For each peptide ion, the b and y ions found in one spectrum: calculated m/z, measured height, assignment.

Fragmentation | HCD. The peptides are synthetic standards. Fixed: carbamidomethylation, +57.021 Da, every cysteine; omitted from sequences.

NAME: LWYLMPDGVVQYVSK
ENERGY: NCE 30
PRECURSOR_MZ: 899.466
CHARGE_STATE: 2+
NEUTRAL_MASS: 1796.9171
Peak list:
- 147.11 ... 0.04 [y1]
- 234.14 ... 0.08 [y2]
- 300.17 ... 0.85 [b2]
- 333.21 ... 0.05 [y3]
- 463.23 ... 0.75 [b3]
- 496.28 ... 0.09 [y4]
- 546.29 ... 0.06 [y10 2+]
- 576.32 ... 0.16 [b4]
- 611.81 ... 0.02 [y11 2+]
- 624.34 ... 0.12 [y5]
- 707.36 ... 0.05 [b5]
- 723.40 ... 0.10 [y6]
- 879.49 ... 0.12 [y8]
- 994.52 ... 0.05 [y9]
- 1091.57 ... 1.00 [y10]
- 1222.61 ... 0.20 [y11]
- 1335.70 ... 0.10 [y12]
- 1498.76 ... 0.08 [y13]

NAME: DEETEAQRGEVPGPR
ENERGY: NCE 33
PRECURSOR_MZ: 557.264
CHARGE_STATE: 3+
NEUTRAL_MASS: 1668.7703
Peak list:
- 175.12 ... 0.02 [y1]
- 213.63 ... 0.06 [y4 2+]
- 245.08 ... 0.31 [b2]
- 272.17 ... 0.01 [y2]
- 329.19 ... 0.03 [y3]
- 374.12 ... 0.05 [b3]
- 426.25 ... 0.26 [y4]
- 434.24 ... 0.05 [y8 2+]
- 498.27 ... 0.09 [y9 2+]
- 525.31 ... 0.09 [y5]
- 533.79 ... 0.34 [y10 2+]
- 598.31 ... 0.30 [y11 2+]
- 648.84 ... 0.79 [y12 2+]
- 654.36 ... 0.01 [y6]
- 711.38 ... 0.07 [y7]
- 713.36 ... 1.00 [y13 2+]
- 777.88 ... 0.02 [y14 2+]
- 1145.47 ... 0.02 [b10]

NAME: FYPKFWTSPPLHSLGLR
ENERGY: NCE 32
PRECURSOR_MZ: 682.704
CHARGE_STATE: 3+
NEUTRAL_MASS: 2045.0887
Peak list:
- 175.12 ... 0.15 [y1]
- 311.14 ... 0.10 [b2]
- 341.70 ... 0.14 [y6 2+]
- 345.22 ... 0.06 [y3]
- 446.77 ... 0.12 [y8 2+]
- 458.31 ... 0.06 [y4]
- 495.30 ... 0.76 [y9 2+]
- 538.81 ... 0.14 [y10 2+]
- 545.34 ... 0.24 [y5]
- 589.34 ... 0.10 [y11 2+]
- 682.40 ... 1.00 [y6]
- 682.86 ... 0.45 [b11 2+]
- 755.91 ... 0.17 [y13 2+]
- 795.48 ... 0.10 [y7]
- 819.96 ... 0.03 [y14 2+]
- 868.49 ... 0.30 [y15 2+]
- 892.54 ... 0.29 [y8]
- 989.59 ... 0.38 [y9]
- 1076.62 ... 0.16 [y10]
- 1177.67 ... 0.13 [y11]
- 1363.75 ... 0.03 [y12]

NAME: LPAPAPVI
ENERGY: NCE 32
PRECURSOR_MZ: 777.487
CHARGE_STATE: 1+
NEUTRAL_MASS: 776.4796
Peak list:
- 211.14 ... 0.14 [b2]
- 231.17 ... 0.03 [y2]
- 282.18 ... 0.20 [b3]
- 328.22 ... 1.00 [y3]
- 379.23 ... 0.14 [b4]
- 399.26 ... 0.10 [y4]
- 450.27 ... 0.44 [b5]
- 496.31 ... 0.68 [y5]
- 547.32 ... 0.03 [b6]
- 567.35 ... 0.10 [y6]
- 646.39 ... 0.15 [b7]
- 664.40 ... 0.19 [y7]

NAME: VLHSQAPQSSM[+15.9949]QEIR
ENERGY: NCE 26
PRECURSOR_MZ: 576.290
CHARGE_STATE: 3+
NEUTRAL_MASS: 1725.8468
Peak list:
- 175.12 ... 0.09 [y1]
- 288.20 ... 0.10 [y2]
- 318.68 ... 0.06 [b6 2+]
- 346.67 ... 0.13 [y5 2+]
- 350.22 ... 0.10 [b3]
- 367.20 ... 0.22 [b7 2+]
- 390.19 ... 0.17 [y6 2+]
- 417.25 ... 0.21 [y3]
- 431.23 ... 0.31 [b8 2+]
- 433.71 ... 0.15 [y7 2+]
- 474.75 ... 0.19 [b9 2+]
- 518.26 ... 0.04 [b10 2+]
- 545.30 ... 0.29 [y4]
- 546.26 ... 0.63 [y9 2+]
- 565.31 ... 0.14 [b5]
- 581.78 ... 0.04 [y10 2+]
- 636.35 ... 1.00 [b6]
- 692.34 ... 0.28 [y5]
- 720.33 ... 0.06 [b13 2+]
- 733.40 ... 0.06 [b7]
- 757.85 ... 0.04 [y13 2+]
- 779.37 ... 0.34 [y6]
- 861.46 ... 0.22 [b8]
- 866.40 ... 0.71 [y7]
- 948.49 ... 0.06 [b9]
- 994.46 ... 0.08 [y8]
- 1091.52 ... 0.03 [y9]

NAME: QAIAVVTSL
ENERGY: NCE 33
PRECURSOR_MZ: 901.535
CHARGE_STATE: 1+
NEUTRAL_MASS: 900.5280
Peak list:
- 132.10 ... 0.01 [y1]
- 200.10 ... 0.55 [b2]
- 219.13 ... 0.10 [y2]
- 313.19 ... 0.97 [b3]
- 320.18 ... 0.11 [y3]
- 384.22 ... 1.00 [b4]
- 419.25 ... 0.03 [y4]
- 483.29 ... 0.56 [b5]
- 518.32 ... 0.01 [y5]
- 582.36 ... 0.11 [b6]
- 683.41 ... 0.02 [b7]
- 770.44 ... 0.01 [b8]

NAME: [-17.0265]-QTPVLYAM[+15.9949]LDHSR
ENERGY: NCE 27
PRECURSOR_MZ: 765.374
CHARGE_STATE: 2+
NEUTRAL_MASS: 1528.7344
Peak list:
- 175.12 ... 0.06 [y1]
- 262.15 ... 0.12 [y2]
- 310.14 ... 0.18 [b3]
- 387.68 ... 0.01 [y6 2+]
- 399.21 ... 0.21 [y3]
- 409.21 ... 1.00 [b4]
- 423.20 ... 0.05 [y7 2+]
- 504.73 ... 0.19 [y8 2+]
- 514.24 ... 0.15 [y4]
- 522.29 ... 0.59 [b5]
- 561.27 ... 0.42 [y9 2+]
- 610.81 ... 0.01 [y10 2+]
- 627.32 ... 0.23 [y5]
- 659.33 ... 0.52 [y11 2+]
- 685.36 ... 0.16 [b6]
- 774.36 ... 0.23 [y6]
- 845.39 ... 0.62 [y7]
- 903.43 ... 0.02 [b8]
- 1008.46 ... 0.61 [y8]
- 1121.54 ... 0.21 [y9]
- 1220.61 ... 0.03 [y10]
- 1268.60 ... 0.02 [b11]
- 1355.63 ... 0.01 [b12]

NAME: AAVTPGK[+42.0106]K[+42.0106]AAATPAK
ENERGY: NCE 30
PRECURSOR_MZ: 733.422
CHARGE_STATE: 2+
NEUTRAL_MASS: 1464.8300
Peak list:
- 143.08 ... 0.06 [b2]
- 147.11 ... 0.04 [y1]
- 218.15 ... 0.02 [y2]
- 242.15 ... 0.20 [b3]
- 315.20 ... 0.25 [y3]
- 343.20 ... 0.19 [b4]
- 416.25 ... 0.06 [y4]
- 485.29 ... 0.02 [y9 2+]
- 487.29 ... 0.03 [y5]
- 513.80 ... 0.01 [y10 2+]
- 558.32 ... 0.04 [y6]
- 562.33 ... 1.00 [y11 2+]
- 612.85 ... 0.33 [y12 2+]
- 629.36 ... 0.08 [y7]
- 667.38 ... 0.02 [b7]
- 799.47 ... 0.08 [y8]
- 969.57 ... 0.02 [y9]
- 1026.59 ... 0.08 [y10]
- 1123.65 ... 0.68 [y11]
- 1224.69 ... 0.10 [y12]

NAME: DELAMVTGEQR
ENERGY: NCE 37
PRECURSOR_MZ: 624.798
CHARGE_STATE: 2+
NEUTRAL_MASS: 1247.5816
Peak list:
- 175.12 ... 0.15 [y1]
- 245.08 ... 1.00 [b2]
- 303.18 ... 0.27 [y2]
- 358.16 ... 0.44 [b3]
- 429.20 ... 0.16 [b4]
- 432.22 ... 0.03 [y3]
- 489.24 ... 0.20 [y4]
- 560.24 ... 0.02 [b5]
- 590.29 ... 0.51 [y5]
- 689.36 ... 0.48 [y6]
- 820.40 ... 0.63 [y7]
- 891.44 ... 0.57 [y8]
- 1004.52 ... 0.12 [y9]

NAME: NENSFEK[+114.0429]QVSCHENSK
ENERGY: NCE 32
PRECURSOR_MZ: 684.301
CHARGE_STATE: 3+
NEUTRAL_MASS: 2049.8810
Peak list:
- 147.11 ... 0.09 [y1]
- 234.14 ... 0.12 [y2]
- 244.09 ... 0.43 [b2]
- 348.19 ... 0.19 [y3]
- 358.14 ... 0.09 [b3]
- 431.18 ... 0.16 [y7 2+]
- 445.17 ... 0.07 [b4]
- 477.23 ... 0.19 [y4]
- 480.71 ... 0.09 [y8 2+]
- 544.74 ... 0.06 [y9 2+]
- 614.29 ... 0.26 [y5]
- 639.29 ... 0.04 [b10 2+]
- 665.81 ... 0.24 [y10 2+]
- 730.33 ... 0.18 [y11 2+]
- 774.32 ... 0.32 [y6]
- 803.87 ... 0.29 [y12 2+]
- 847.38 ... 0.43 [y13 2+]
- 861.35 ... 1.00 [y7]
- 904.41 ... 0.36 [y14 2+]
- 960.42 ... 0.54 [y8]
- 1088.48 ... 0.29 [y9]
- 1330.62 ... 0.13 [y10]
- 1459.66 ... 0.06 [y11]

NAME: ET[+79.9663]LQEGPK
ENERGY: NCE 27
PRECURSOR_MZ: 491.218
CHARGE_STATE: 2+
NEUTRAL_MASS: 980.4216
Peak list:
- 147.11 ... 0.09 [y1]
- 244.17 ... 0.22 [y2]
- 301.19 ... 0.77 [y3]
- 311.06 ... 0.06 [b2]
- 336.19 ... 0.08 [y6 2+]
- 430.23 ... 0.85 [y4]
- 558.29 ... 1.00 [y5]
- 671.37 ... 0.36 [y6]
- 852.39 ... 0.05 [y7]